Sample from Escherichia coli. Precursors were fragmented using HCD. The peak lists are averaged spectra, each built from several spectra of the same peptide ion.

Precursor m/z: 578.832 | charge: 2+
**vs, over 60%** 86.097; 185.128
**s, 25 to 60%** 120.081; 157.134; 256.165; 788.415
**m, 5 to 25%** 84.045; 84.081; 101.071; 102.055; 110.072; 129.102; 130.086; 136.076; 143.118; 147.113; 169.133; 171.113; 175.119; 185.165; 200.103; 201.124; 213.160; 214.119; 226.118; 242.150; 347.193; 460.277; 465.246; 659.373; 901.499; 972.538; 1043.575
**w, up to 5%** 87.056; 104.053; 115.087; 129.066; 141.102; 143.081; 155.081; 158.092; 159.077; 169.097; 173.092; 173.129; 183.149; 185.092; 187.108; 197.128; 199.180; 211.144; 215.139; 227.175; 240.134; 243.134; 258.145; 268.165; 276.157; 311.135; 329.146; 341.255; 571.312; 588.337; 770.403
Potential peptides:
* LAALEAQLAEK (0.99)
PTMs: none
Molecular formula: C51H89N13O17
Matched intensity: 65%
Source protein: Type I restriction enzyme EcoKI endonuclease subunit (hsdR, P08956)
Stretches of unproven order: none
Fragment annotation: 84.045 imm(E-H2O); 84.081 imm(K-NH3); 86.097 imm(L/I); 101.071 imm(Q); 102.055 imm(E); 115.087 internal AA-CO; 129.102 y1-H2O; 130.086 y1-NH3; 143.081 internal AA; 147.113 y1; 157.134 a2; 185.128 b2; 200.103 internal AQ; 215.139 internal LE-CO; 242.150 internal QL; 243.134 internal LE; 256.165 b3; 258.145 y2-H2O; 276.157 y2; 311.135 internal EAQ-H2O; 329.146 internal EAQ; 347.193 y3; 460.277 y4; 571.312 y5-NH3; 588.337 y5; 659.373 y6; 770.403 y7-H2O; 788.415 y7; 901.499 y8; 972.538 y9; 1043.575 y10